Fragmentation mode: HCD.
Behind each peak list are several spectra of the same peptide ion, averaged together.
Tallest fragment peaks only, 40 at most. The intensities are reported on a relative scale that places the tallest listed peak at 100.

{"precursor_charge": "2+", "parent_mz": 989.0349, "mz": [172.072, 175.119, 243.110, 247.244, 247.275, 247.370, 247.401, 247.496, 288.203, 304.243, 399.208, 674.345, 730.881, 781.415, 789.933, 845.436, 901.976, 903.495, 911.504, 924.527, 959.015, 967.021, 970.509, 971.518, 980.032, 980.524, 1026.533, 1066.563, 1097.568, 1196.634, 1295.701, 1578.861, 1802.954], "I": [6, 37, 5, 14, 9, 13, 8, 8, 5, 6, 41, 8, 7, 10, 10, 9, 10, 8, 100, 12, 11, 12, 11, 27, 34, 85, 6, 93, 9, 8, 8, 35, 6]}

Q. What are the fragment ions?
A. 175.119 y1+, 288.203 y2+, 911.504 y8+, 1026.533 y9+, 1097.568 y10+, 1196.634 y11+, 1295.701 y12+, 1578.861 y15+, 789.933 y15++, 903.495 y17++, 172.072 b2+, 243.110 b3+, 399.208 b4+, 1066.563 b11+, 674.345 b14++, 730.881 b15++, 845.436 b17++, 1802.954 b18+, 901.976 b18++, 980.032 p-H2O++, 980.524 p-NH3++

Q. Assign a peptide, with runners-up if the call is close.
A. GNARPSVVVADSGHLTQLR - 99%

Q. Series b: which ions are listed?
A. b2, b3, b4, b11, b14, b15, b17 and b18.

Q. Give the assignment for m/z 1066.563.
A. Peak at m/z 1066.563, assigned b11+: the first 11 residues (GNARPSVVVAD), charge 1+.

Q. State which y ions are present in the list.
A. y1, y2, y8, y9, y10, y11, y12, y15 and y17.